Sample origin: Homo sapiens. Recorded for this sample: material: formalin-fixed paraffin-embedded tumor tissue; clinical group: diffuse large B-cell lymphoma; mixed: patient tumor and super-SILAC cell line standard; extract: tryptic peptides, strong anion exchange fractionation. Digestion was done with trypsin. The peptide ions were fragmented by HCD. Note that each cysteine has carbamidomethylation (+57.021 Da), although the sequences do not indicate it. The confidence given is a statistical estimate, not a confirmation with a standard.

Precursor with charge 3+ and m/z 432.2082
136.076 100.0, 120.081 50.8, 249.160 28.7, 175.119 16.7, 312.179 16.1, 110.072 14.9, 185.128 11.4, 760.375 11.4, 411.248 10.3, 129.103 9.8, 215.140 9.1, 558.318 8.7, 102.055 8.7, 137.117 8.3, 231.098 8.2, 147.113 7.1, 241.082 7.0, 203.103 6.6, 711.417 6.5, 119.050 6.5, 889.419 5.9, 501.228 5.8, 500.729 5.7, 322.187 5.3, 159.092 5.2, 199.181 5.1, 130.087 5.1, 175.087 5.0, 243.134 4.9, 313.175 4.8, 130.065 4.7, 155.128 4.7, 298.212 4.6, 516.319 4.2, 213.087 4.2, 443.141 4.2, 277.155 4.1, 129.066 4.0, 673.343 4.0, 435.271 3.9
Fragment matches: [(102.055, "Imm-E"), (110.072, "Imm-H"), (120.081, "Imm-F"), (136.076, "Imm-Y"), (175.119, "y1"), (215.140, "int LE-28"), (243.134, "int LE"), (249.160, "a2"), (277.155, "b2"), (312.179, "y2"), (411.248, "y3"), (500.729, "y8-18^2"), (501.228, "y8-18^2 M+1"), (558.318, "y4"), (673.343, "y5"), (760.375, "y6"), (889.419, "y7")]
Proposed sequence: YLEESN[+0.9840]FVHR, probability 0.99
Modified residues: deamidation on N6 | Precursor error: +2.9 ppm | Source protein: Tyrosine-protein kinase SYK (SYK, P43405) | Position in protein: 484-493 | Order taken from the database: Y1-L2